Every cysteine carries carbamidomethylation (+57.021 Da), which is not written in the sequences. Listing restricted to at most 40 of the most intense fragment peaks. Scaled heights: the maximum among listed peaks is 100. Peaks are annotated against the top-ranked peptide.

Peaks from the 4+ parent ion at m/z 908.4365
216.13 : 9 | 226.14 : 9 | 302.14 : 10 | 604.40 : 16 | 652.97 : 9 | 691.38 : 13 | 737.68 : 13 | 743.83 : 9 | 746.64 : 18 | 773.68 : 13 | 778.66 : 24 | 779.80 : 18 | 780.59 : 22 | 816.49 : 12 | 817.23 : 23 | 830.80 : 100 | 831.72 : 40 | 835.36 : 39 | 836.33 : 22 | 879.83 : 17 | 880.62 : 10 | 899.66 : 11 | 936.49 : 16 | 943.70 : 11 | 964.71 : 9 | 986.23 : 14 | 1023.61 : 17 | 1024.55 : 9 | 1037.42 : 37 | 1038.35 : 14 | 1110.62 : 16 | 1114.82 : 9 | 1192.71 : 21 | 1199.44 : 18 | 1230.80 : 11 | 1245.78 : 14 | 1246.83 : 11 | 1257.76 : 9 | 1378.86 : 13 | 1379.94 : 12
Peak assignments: y6 (604.40), y7 +S (691.38), y9 +GS (835.36), y10 +T (936.49), y11 +S (1023.61), y12 +S (1110.62), y13 +F (1257.76), b3 +TAE (302.14), b22++ (1037.42), y9 13C (836.33), y11 13C (1024.55)
Top hit: TAEGAAGATKPPHLLASLPSSDPGM[Oxidation]FSSTGSSPTGSSR (probable)
Elemental formula: C152H244N44O57S
Precursor error: -2.7 ppm
Intensity explained: 28%
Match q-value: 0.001
Taxon: Toxoplasma gondii
Neutral mass: 3629.717 Da

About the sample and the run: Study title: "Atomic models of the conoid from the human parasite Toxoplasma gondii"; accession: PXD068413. The sample is from Toxoplasma gondii. Proteolysis: trypsin. Instrument used: Orbitrap Eclipse. Fragment tolerance: 0.5 m/z.